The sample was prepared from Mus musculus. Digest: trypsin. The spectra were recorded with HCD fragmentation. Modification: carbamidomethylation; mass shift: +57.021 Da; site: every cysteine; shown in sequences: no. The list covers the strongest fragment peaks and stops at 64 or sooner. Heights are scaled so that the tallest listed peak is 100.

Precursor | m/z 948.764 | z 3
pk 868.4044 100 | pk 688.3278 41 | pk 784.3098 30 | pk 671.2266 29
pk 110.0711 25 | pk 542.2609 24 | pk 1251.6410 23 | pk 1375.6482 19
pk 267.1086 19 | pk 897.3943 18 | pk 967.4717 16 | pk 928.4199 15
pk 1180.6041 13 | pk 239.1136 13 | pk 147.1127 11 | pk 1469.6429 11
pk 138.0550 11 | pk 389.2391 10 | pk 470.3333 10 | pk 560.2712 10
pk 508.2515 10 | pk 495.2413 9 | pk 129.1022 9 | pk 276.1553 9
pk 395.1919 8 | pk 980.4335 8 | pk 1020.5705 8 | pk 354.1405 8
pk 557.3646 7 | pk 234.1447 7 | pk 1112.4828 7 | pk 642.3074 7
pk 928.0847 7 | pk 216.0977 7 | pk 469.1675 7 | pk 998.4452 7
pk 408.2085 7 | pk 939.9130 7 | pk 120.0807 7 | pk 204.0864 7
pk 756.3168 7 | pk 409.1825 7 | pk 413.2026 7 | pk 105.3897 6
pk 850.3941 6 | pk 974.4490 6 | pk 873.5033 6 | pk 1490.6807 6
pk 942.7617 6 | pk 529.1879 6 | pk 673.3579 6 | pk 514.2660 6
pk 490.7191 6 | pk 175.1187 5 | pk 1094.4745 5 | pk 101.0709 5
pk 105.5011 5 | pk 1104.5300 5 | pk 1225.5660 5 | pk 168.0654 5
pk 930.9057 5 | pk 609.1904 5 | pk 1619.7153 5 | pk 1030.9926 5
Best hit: (fo)-THSDSDILTNIEDPSSHVPEFSSSSK
P(correct): 55%
Close rivals: THS(fo)DSDILTNIEDPSSHVPEFSSSSK (20%); T(fo)HSDSDILTNIEDPSSHVPEFSSSSK (10%)
Too few site-determining ions to place the modification firmly.
Observed mass: 2843.270 Da
Explained peaks, taking the likeliest candidate: 147.1127 y1; 234.1447 y2; 408.2085 y4; 495.2413 y5; 642.3074 y6; 868.4044 y8; 967.4717 y9; 1104.5300 y10; 1375.6482 y13; 688.3278 y13^2; 1490.6807 y14; 1619.7153 y15; 974.4490 y18^2; 1030.9926 y19^2; 267.1086 b2; 354.1405 b3; 469.1675 b4; 671.2266 b6; 784.3098 b7; 897.3943 b8; 998.4452 b9; 1112.4828 b10; 1225.5660 b11; 1469.6429 b13; 129.1022 y1-18; 850.3941 y8-18; 980.4335 b9-18; 490.7191 b9-18^2; 1094.4745 b10-18; 930.9057 b17-17^2; 239.1136 a2; 756.3168 a7; 942.7617 precursor-18^3; 216.0977 TN internal; 409.1825 PSSH internal; 508.2515 PSSHV internal; 110.0711 imm H; 120.0807 imm F